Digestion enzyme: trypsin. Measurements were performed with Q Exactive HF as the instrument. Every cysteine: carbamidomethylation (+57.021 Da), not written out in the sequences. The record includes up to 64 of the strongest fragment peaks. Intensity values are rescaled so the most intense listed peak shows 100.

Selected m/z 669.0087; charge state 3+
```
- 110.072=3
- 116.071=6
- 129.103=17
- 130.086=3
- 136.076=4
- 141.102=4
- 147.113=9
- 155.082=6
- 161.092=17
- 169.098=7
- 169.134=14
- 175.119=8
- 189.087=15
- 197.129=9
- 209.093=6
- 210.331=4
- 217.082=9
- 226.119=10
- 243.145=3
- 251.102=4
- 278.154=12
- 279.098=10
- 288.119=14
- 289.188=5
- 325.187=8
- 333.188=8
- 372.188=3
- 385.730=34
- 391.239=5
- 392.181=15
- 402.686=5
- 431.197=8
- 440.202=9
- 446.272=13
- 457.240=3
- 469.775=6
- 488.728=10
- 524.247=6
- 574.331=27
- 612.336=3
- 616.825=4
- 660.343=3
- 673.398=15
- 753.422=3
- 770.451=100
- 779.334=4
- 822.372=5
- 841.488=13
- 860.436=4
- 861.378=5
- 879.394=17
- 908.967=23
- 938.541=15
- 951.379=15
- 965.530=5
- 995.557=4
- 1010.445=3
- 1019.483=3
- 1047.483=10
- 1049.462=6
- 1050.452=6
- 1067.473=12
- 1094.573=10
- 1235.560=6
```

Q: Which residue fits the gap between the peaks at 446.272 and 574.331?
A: It works out to 128.059, which fits glutamine (Q) (residue mass 128.059).

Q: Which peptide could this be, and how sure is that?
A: TSPPTHGSSGTGPAPVQISAR
Probability: 99%

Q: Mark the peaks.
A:
110.07	H immonium
141.10	PA-CO internal
155.08	GP internal
161.09	a2
169.10	PA internal
169.13	PV-CO internal
175.12	y1
189.09	b2
197.13	PV internal
226.12	GPA internal
325.19	PVQ internal
333.19	y3
385.73	y7^2
446.27	y4
469.78	y9^2
574.33	y5
673.40	y6
753.42	y7-NH3
770.45	y7
841.49	y8
860.44	y18^2
908.97	y19^2
938.54	y9
995.56	y10
1010.45	b11
1049.46	b12-H2O
1067.47	b12
1235.56	b14

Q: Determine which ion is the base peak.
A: The signal at m/z 770.451 is annotated y7: the last 7 residues (PVQISAR), charge 1+.

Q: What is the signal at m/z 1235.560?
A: At m/z 1235.560 the ion is b14, which denotes the first 14 residues (TSPPTHGSSGTGPA), charge 1+.

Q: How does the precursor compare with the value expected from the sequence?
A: The calculated value is m/z 669.0081, and the resulting error is +0.9 ppm.

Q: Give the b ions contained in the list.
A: b2, b11, b12 and b14.